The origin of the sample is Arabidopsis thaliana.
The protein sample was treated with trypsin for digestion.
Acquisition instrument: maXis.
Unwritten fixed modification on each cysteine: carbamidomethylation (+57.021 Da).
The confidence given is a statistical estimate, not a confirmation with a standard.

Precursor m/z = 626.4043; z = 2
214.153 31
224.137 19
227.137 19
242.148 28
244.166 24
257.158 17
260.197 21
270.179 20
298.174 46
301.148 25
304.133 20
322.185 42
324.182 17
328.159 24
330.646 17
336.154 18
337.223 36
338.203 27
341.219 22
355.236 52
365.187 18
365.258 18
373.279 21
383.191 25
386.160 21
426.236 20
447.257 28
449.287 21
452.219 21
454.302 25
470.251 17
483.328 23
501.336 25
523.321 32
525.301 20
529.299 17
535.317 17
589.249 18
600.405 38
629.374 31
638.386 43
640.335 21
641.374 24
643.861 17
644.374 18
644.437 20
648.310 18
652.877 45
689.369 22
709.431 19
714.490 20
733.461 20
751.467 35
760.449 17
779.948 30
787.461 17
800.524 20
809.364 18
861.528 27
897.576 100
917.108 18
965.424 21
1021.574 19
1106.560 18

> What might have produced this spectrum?
QILPSIVQLLK
Reliability: confident, 99%

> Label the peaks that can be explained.
a(2) (214.153), b(2)-H2O (224.137), b(2) (242.148), y(2) (260.197), internal-LPS (298.174), b(3)-H2O (337.223), b(3)-NH3 (338.203), internal-IVQ (341.219), b(3) (355.236), y(3) (373.279), y(8)^2 (449.287), internal-IVQL (454.302), y(4)-H2O (483.328), y(4) (501.336), internal-PSIVQ (525.301), y(5) (600.405), internal-PSIVQL (638.386), b(7)-H2O (733.461), b(7) (751.467), y(7) (800.524), b(8)-H2O (861.528), y(8) (897.576)

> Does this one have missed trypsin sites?
None.

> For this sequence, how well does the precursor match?
The error is -1.7 ppm relative to the theoretical m/z of 626.4054.

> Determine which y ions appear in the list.
y2, y3, y4, y5, y7 and y8.